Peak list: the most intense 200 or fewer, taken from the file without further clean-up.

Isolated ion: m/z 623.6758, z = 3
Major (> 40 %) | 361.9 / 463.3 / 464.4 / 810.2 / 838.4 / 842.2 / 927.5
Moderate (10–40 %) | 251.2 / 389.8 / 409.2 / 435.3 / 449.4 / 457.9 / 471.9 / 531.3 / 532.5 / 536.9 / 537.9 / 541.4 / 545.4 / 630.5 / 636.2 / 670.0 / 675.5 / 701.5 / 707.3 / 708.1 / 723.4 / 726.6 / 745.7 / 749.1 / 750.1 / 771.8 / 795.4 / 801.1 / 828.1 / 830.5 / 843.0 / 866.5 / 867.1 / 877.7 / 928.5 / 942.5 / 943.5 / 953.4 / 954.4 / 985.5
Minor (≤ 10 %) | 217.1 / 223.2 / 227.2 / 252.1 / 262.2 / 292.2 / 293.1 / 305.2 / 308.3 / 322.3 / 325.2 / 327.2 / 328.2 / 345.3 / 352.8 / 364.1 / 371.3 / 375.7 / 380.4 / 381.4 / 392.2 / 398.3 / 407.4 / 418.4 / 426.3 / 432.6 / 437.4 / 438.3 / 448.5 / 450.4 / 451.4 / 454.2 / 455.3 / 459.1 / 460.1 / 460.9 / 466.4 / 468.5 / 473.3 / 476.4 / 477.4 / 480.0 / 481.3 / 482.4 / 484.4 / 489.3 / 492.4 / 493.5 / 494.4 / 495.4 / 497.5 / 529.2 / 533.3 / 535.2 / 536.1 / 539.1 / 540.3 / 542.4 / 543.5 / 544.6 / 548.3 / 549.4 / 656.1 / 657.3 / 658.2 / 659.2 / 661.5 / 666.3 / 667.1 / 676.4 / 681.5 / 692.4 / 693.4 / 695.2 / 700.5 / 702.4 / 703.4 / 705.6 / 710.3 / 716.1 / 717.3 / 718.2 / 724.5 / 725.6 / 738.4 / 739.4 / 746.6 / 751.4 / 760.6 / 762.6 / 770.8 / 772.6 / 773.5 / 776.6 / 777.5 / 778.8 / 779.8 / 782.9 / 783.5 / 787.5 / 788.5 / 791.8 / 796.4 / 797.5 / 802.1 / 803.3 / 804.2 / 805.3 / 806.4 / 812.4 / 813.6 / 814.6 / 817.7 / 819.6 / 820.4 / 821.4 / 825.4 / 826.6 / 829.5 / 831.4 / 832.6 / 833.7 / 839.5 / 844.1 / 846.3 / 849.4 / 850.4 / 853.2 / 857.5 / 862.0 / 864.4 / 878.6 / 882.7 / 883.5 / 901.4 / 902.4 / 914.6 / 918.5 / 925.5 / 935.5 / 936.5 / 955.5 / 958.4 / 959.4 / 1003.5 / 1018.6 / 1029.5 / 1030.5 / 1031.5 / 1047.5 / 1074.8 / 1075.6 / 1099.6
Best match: HLETEK(+57.02)FPEAVLLSAK (weak); HLETE(+57.02)KFPEAVLLSAK (very weak)
Too few site-determining ions to place the modification firmly.
Ions assigned, assuming the first: 305.2 -> y3+, 531.3 -> y5+, 701.5 -> y7+, 830.5 -> y8+, 927.5 -> y9+, 464.4 -> y9++, 1074.8 -> y10+, 537.9 -> y10++, 745.7 -> y13++, 810.2 -> y14++, 866.5 -> y15++, 251.2 -> b2+, 481.3 -> b4+, 795.4 -> b6+, 942.5 -> b7+, 471.9 -> b7++, 670.0 -> b11++, 726.6 -> b12++, 630.5 -> y6+ or y11++, 702.4 -> y7+ M+1, 796.4 -> b6+ M+1, 831.4 -> y8+ M+1, 928.5 -> y9+ M+1, 943.5 -> b7+ M+1, 1075.6 -> y10+ M+1

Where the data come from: Sample conditions: organism: Bdellovibrio bacteriovorus; material: cells; extract: sucrose gradient top fraction (soluble cytosolic proteins); method: LTQ Orbitrap Velos, CID, 120 min stepped gradient. The protease here was trypsin. Acquired with CID fragmentation. Low-resolution MS/MS; allow 0.5 m/z on fragment masses.